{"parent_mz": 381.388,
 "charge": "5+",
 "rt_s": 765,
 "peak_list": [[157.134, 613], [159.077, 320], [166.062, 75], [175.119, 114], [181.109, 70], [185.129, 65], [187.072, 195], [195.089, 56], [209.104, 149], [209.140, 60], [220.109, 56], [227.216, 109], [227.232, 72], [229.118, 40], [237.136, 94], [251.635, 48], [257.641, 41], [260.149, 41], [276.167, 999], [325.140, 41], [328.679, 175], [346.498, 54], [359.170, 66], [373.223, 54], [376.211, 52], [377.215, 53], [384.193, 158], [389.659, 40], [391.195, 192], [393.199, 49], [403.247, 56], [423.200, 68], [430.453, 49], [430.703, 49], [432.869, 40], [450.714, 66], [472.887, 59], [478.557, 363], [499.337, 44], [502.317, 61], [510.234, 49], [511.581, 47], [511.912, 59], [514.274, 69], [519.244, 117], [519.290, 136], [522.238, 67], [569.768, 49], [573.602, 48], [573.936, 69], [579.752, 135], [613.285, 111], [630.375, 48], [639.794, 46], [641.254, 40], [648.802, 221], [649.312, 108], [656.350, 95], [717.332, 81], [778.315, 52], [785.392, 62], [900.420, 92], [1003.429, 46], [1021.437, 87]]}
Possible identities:
1. AIDAVHASTHDEHKDTR [0.99]
Formula: C78H123N27O29
Calculated mass: 1901.8980 Da
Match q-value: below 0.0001
Precursor neutral mass: 1901.904 Da
Residues the ladder does not order: A1-I2, D3-A4
Fragment assignments: y2 (276.167), a2 (157.134), y12^3+ (478.557), int AS (159.077), y11^2+ (648.802), int DA (187.072), y3 (391.195), y5^2+ (328.679), y6-18^2+ (384.193), int HA (209.104), y4 (519.290), y8^2+ (519.244), y1 (175.119), y10^2+ (613.285), y5 (656.350), int VH (237.136), y7 (900.420), y12^2+ (717.332), int HA-28 (181.109), y15^3+ isotope (573.936), int DAVH (423.200), y7^2+ (450.714), b2 (185.129), y6 (785.392), int VH-28 (209.140), y13^3+ isotope (511.912), y8^3+ (346.498), y6^2+ (393.199), y8-18^2+ (510.234), y9^2+ (569.768), y4-17^2+ (251.635), y15^3+ (573.602), y13^3+ (511.581), y11-18^2+ (639.794), y4^2+ (260.149), int ID (229.118), y11^3+ (432.869)

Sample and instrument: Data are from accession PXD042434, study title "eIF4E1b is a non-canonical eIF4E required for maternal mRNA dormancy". The sample was taken from Danio rerio. Proteins were cut into peptides with trypsin. Precursors were fragmented using HCD.